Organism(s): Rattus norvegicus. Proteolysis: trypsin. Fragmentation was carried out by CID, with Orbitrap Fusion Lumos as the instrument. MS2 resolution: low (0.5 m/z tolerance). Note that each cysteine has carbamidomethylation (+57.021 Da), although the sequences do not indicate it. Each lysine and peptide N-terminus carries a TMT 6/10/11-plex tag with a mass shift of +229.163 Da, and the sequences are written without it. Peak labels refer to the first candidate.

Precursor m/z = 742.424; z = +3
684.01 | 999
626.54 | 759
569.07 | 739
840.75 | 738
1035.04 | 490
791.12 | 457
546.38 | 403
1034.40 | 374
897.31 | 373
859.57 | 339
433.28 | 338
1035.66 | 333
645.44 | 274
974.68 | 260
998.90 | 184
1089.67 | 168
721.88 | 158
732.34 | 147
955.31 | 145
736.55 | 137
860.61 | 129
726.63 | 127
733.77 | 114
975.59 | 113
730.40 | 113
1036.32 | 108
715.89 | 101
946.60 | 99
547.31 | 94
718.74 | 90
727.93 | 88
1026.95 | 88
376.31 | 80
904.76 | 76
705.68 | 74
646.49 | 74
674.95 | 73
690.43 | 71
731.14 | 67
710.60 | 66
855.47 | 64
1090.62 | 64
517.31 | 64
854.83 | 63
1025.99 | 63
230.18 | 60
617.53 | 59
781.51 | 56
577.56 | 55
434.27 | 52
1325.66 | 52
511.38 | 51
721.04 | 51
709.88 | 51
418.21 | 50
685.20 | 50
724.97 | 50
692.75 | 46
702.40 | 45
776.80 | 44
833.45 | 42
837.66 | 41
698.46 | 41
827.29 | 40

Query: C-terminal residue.
Lysine (K).

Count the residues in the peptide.
14 residues in total.

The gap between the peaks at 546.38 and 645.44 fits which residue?
For a gap of 99.06, the match is valine (V), with residue mass 99.07.

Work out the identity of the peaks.
376.31 y1
433.28 y2
546.38 y3
645.44 y4
859.57 y6
974.68 y7
1089.67 y8
781.51 y10^2
855.47 y11^2
904.76 y12^2
955.31 y13^2
418.21 b2
517.31 b3
511.38 b5^2
569.07 b6^2
626.54 b7^2
684.01 b8^2
791.12 b10^2
840.75 b11^2
897.31 b12^2
617.53 b7-H2O^2
674.95 b8-H2O^2
732.34 b9-H2O^2
736.55 parent-H2O^3
434.27 y2+i
547.31 y3+i
646.49 y4+i
860.61 y6+i
975.59 y7+i
1090.62 y8+i

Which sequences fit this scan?
#1 STVFKDDDDVVIGK [secure]

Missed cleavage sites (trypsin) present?
Missed sites: 1, after K5.

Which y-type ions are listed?
y1, y2, y3, y4, y6, y7, y8, y10, y11, y12 and y13.

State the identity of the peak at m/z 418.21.
The peak at m/z 418.21 is b2: the first 2 residues (ST), charge 1+.

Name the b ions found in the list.
b2, b3, b5, b6, b7, b8, b10, b11 and b12.